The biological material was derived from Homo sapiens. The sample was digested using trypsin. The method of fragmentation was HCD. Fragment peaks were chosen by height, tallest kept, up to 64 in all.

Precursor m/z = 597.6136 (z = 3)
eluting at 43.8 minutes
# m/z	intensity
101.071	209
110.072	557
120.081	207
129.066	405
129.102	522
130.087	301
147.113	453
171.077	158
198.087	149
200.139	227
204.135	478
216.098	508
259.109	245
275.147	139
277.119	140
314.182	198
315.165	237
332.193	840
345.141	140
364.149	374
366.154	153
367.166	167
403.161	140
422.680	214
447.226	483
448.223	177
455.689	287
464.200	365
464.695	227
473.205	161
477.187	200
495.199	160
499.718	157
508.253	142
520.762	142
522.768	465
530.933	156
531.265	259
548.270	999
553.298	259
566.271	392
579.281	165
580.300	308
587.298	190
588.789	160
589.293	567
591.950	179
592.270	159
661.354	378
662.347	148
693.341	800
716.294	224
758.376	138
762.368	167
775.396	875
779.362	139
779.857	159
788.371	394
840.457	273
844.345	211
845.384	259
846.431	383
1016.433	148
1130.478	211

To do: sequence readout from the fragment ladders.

The precursor sits at m/z 597.6136 with charge 3+, so the neutral mass is 1789.819 Da.

Reading from the C-terminal end, the y series starts at water plus a proton (19.018):
y1 147.113: +128.095 = K
y2 204.135: +57.022 = G
y3 332.193: +128.058 = Q
y4 447.226: +115.033 = tentatively D
y5 548.270: +101.044 = T
y6 661.354: +113.084 = L/I
y7 775.396: +114.042 = N
y8 846.431: +71.035 = A
From the end of the y ladder to the whole peptide (MH+): 944.40 = a stretch that the mass alone does not identify

b ions in order from the N-terminus, measured from a proton (1.007):
b2 216.098: +215.091 = a gap (could be N + T, or Q + S, in either order)
b? 716.294: +500.196 = a stretch that the mass alone does not identify
b? 844.345: +128.051 = Q
b? 1016.433: +172.088 = a gap (could be A + T, in either order)
b? 1130.478: +114.045 = N

Joining the ladders at b 844.345 and y 846.431: 101.06 = T

Sequence with mass gaps: [215.091][500.196]QTANLT[115.033]QGK. I and L are not distinguished.

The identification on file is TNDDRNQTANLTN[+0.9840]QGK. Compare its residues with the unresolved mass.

The gap of 215.091 is TN, calculated 215.091.
The gap of 500.196 is DDRN, calculated 500.198.
The gap of 115.033 is N[+0.9840], calculated 115.027.
Peptide mass: 1789.819 Da (calculated).

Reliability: 98%
Fragment assignments: 147.113 (y1) | 204.135 (y2) | 332.193 (y3) | 447.226 (y4) | 548.270 (y5) | 661.354 (y6) | 775.396 (y7) | 846.431 (y8) | 788.371 (y14^2+) | 845.384 (y15^2+) | 216.098 (b2) | 716.294 (b6) | 844.345 (b7) | 422.680 (b7^2+) | 473.205 (b8^2+) | 1016.433 (b9) | 1130.478 (b10) | 129.102 (y1-H2O) | 130.087 (y1-NH3) | 314.182 (y3-H2O) | 315.165 (y3-NH3) | 758.376 (y7-NH3) | 779.362 (y14-H2O^2+) | 779.857 (y14-NH3^2+) | 198.087 (b2-H2O) | 464.200 (b8-H2O^2+) | 464.695 (b8-NH3^2+) | 499.718 (b9-H2O^2+) | 345.141 (int. TN[+0.9840]Q) | 101.071 (imm. Q)